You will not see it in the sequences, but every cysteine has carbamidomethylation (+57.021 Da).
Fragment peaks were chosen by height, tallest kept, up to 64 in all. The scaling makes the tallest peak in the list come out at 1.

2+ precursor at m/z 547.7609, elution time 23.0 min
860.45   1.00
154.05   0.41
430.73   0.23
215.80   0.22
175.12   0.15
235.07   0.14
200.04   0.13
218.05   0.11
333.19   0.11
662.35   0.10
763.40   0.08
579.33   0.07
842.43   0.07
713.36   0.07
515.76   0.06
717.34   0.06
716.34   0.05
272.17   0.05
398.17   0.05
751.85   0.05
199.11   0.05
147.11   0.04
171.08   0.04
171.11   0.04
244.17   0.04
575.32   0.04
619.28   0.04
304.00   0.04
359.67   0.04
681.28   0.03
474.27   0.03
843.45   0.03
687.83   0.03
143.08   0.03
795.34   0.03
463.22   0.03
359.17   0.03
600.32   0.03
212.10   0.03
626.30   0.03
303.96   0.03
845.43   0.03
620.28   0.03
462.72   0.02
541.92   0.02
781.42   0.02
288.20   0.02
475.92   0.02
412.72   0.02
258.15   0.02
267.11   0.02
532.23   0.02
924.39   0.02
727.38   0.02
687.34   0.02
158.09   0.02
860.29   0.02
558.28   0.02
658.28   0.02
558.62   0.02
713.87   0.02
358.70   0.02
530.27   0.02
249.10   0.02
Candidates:
  SM(+15.99)PTSTALDR	99%
Mods: oxidation on M2
Formula: C43H75N13O18S
Mass error: -0.1 ppm
Intensity explained: 47%
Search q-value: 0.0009
From protein: PGM5 protein (PGM5, A6QNJ7)
Organism: Bos taurus
Neutral mass: 1093.507 Da
Matched peaks:
158.09 y1-NH3
171.08 b2-CH4SO
171.11 int(PT-CO)
175.12 y1
199.11 int(PT)
235.07 b2
430.73 y8^2
474.27 y4
515.76 precursor-CH4SO^2
558.28 y5-NH3
575.32 y5
662.35 y6
763.40 y7
842.43 y8-H2O
860.45 y8

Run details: Origin (species): Bos taurus. The sample: material: testes parenchyma. Digest: trypsin. Acquisition details: instrument Q Exactive, fragmentation HCD.